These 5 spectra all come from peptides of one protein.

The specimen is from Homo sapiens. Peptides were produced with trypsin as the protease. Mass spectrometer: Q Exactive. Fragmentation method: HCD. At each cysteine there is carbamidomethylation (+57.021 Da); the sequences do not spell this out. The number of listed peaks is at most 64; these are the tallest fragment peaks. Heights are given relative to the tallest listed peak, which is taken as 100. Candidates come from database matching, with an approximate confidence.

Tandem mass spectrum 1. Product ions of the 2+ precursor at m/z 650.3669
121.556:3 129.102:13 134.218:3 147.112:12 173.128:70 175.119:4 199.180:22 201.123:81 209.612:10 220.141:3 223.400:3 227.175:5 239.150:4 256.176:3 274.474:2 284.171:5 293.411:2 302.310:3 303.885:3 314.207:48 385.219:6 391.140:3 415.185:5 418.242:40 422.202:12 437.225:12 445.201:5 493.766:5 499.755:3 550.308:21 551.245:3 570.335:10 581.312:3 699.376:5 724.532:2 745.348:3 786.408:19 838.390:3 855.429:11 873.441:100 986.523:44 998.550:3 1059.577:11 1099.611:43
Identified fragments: [(147.112, "y1 +K"), (284.171, "y2 +H"), (385.219, "y3 +T"), (570.335, "y5 +GK"), (699.376, "y6 +E"), (786.408, "y7 +S"), (873.441, "y8 +S"), (437.225, "y8(2+)"), (986.523, "y9 +I"), (493.766, "y9(2+)"), (1099.611, "y10 +L"), (550.308, "y10(2+)"), (201.123, "b2 +TV"), (314.207, "b3 +L"), (129.102, "y1-18"), (855.429, "y8-18"), (998.550, "b10-18"), (173.128, "a2"), (199.180, "int(LI-28)"), (227.175, "int(LI)")]
Call: TVLISSEGKTHK - 99%

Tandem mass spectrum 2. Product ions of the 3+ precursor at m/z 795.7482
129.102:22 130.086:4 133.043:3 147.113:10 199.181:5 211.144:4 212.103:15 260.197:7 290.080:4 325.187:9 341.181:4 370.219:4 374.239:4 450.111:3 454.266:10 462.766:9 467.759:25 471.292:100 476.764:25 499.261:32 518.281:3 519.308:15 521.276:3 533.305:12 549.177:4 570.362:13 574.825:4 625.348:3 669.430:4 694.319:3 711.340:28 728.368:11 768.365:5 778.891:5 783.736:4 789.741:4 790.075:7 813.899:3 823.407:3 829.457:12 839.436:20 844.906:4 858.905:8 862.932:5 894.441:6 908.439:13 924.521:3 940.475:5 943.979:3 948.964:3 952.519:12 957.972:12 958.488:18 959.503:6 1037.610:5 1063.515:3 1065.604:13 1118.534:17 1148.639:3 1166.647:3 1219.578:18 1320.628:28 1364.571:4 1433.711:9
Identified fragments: [(147.113, "y1 +K"), (260.197, "y2 +L"), (374.239, "y3 +N"), (471.292, "y4 +P"), (570.362, "y5 +V"), (669.430, "y6 +V"), (829.457, "y7 +C"), (1118.534, "y9 +CE"), (1219.578, "y10 +T"), (1320.628, "y11 +T"), (1433.711, "y12 +I"), (943.979, "y16(2+)"), (370.219, "b3 +RVN"), (499.261, "b4 +E"), (711.340, "b6 +PD"), (839.436, "b7 +K"), (952.519, "b8 +L"), (476.764, "b8(2+)"), (1065.604, "b9 +I"), (533.305, "b9(2+)"), (1166.647, "b10 +T"), (778.891, "b13(2+) +TCE"), (858.905, "b14(2+) +C"), (908.439, "b15(2+) +V"), (957.972, "b16(2+) +V"), (1063.515, "b18(2+) +PN"), (129.102, "y1-18"), (130.086, "y1-17"), (454.266, "y4-17"), (694.319, "b6-17"), (467.759, "b8-18(2+)"), (1148.639, "b10-18"), (574.825, "b10-18(2+)"), (625.348, "b11-18(2+)"), (948.964, "b16-18(2+)"), (924.521, "a8"), (1037.610, "a9"), (789.741, "precursor-18(3+)"), (790.075, "precursor-17(3+)"), (212.103, "int(PN)"), (290.080, "int(CE)"), (325.187, "int(PNL)"), (341.181, "int(PDK)"), (450.111, "int(CEC)"), (549.177, "int(CECV)"), (133.043, "C(cam) immonium")]
Call: RVNEPDKLITTCECVVPNLK - 99%

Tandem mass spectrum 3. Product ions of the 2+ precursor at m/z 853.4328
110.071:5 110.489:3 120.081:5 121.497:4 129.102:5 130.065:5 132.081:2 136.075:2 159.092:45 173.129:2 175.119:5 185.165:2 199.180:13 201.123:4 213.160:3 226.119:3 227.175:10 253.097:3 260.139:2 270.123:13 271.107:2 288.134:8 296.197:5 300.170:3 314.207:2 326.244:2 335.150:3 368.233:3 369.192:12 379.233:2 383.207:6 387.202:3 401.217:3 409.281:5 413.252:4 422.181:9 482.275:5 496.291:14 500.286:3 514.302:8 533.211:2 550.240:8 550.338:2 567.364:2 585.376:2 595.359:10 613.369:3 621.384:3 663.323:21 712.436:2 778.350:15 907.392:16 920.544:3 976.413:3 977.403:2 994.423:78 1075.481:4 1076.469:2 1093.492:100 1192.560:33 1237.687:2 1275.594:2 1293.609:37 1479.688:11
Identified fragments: [(175.119, "y1 +R"), (335.150, "y2 +C"), (422.181, "y3 +S"), (550.240, "y4 +Q"), (663.323, "y5 +I"), (778.350, "y6 +D"), (907.392, "y7 +E"), (994.423, "y8 +S"), (1093.492, "y9 +V"), (1192.560, "y10 +V"), (1293.609, "y11 +T"), (1479.688, "y12 +W"), (227.175, "b2 +LL"), (413.252, "b3 +W"), (514.302, "b4 +T"), (613.369, "b5 +V"), (712.436, "b6 +V"), (533.211, "y4-17"), (976.413, "y8-18"), (977.403, "y8-17"), (1075.481, "y9-18"), (1076.469, "y9-17"), (1275.594, "y11-18"), (496.291, "b4-18"), (595.359, "b5-18"), (199.180, "a2"), (585.376, "a5"), (173.129, "int(TV-28)"), (201.123, "int(TV)"), (260.139, "int(WT-28)"), (270.123, "int(WT-18)"), (288.134, "int(WT)"), (300.170, "int(LW)"), (369.192, "int(WTV-18)"), (383.207, "int(LWT-18)"), (387.202, "int(WTV)"), (401.217, "int(LWT)"), (500.286, "int(LWTV)"), (159.092, "W immonium")]
Call: LLWTVVSEDIQSCR - 99%

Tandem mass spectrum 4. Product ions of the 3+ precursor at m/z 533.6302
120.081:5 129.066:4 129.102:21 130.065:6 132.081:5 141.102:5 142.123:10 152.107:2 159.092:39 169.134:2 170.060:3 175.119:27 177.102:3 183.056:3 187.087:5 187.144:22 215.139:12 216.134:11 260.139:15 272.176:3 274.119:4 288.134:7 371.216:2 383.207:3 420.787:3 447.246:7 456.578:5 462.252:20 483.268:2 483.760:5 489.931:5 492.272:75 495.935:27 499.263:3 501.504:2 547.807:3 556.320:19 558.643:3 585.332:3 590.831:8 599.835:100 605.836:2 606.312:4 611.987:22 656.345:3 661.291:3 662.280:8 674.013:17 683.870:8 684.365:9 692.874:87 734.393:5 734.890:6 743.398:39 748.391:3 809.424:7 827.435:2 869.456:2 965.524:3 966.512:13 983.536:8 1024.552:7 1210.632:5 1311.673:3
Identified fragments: [(175.119, "y1 +R"), (983.536, "y8"), (492.272, "y8(2+)"), (556.320, "y9(2+) +K"), (599.835, "y10(2+) +S"), (692.874, "y11(2+) +W"), (462.252, "y11(3+)"), (743.398, "y12(2+) +T"), (495.935, "y12(3+)"), (215.139, "b2 +IT"), (827.435, "b7"), (656.345, "y5-17"), (869.456, "y7-17"), (965.524, "y8-18"), (966.512, "y8-17"), (483.268, "y8-18(2+)"), (483.760, "y8-17(2+)"), (547.807, "y9-17(2+)"), (590.831, "y10-18(2+)"), (683.870, "y11-18(2+)"), (684.365, "y11-17(2+)"), (734.393, "y12-18(2+)"), (734.890, "y12-17(2+)"), (383.207, "b3-18"), (809.424, "b7-18"), (187.144, "a2"), (216.134, "int(SK)"), (260.139, "int(TW-28)"), (274.119, "int(WS)"), (288.134, "int(TW)"), (499.263, "int(WSKP)"), (159.092, "W immonium")]
Call: ITWSKPNVNLRDR - 99%

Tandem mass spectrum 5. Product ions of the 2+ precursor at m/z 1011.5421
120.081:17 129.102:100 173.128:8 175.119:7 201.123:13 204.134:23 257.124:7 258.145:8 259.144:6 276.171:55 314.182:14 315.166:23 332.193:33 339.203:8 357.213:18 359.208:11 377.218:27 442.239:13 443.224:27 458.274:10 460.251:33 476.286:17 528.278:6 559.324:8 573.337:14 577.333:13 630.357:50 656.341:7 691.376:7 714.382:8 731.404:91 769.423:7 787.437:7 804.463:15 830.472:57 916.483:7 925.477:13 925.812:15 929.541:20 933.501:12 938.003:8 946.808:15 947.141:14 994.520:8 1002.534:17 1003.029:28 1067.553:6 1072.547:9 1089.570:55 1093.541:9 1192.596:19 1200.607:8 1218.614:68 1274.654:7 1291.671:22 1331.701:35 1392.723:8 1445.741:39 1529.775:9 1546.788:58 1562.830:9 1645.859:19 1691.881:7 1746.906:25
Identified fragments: [(204.134, "y2 +GK"), (332.193, "y3 +Q"), (460.251, "y4 +Q"), (573.337, "y5 +L"), (630.357, "y6 +G"), (731.404, "y7 +T"), (830.472, "y8 +V"), (929.541, "y9 +V"), (1089.570, "y10 +C"), (1218.614, "y11 +E"), (1331.701, "y12 +L"), (1445.741, "y13 +N"), (1546.788, "y14 +T"), (1645.859, "y15 +V"), (1746.906, "y16 +T"), (938.003, "y17(2+) +K"), (276.171, "b2 +FK"), (377.218, "b3 +T"), (476.286, "b4 +V"), (577.333, "b5 +T"), (691.376, "b6 +N"), (804.463, "b7 +L"), (933.501, "b8 +E"), (1093.541, "b9 +C"), (1192.596, "b10 +V"), (1291.671, "b11 +V"), (1392.723, "b12 +T"), (1562.830, "b14 +GL"), (129.102, "y1-18"), (314.182, "y3-18"), (315.166, "y3-17"), (442.239, "y4-18"), (443.224, "y4-17"), (714.382, "y7-17"), (1072.547, "y10-17"), (1200.607, "y11-18"), (1529.775, "y14-17"), (259.144, "b2-17"), (359.208, "b3-18"), (458.274, "b4-18"), (559.324, "b5-18"), (787.437, "b7-17"), (916.483, "b8-17"), (1274.654, "b11-17"), (1002.534, "precursor-18(2+)"), (1003.029, "precursor-17(2+)"), (173.128, "int(TV-28)"), (201.123, "int(TV)"), (257.124, "int(QQ)"), (258.145, "int(VTG)"), (357.213, "int(VVTG)"), (120.081, "F immonium")]
Call: FKTVTNLECVVTGLQQGK - 99%

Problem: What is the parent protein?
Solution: Titin (TTN, Q8WZ42).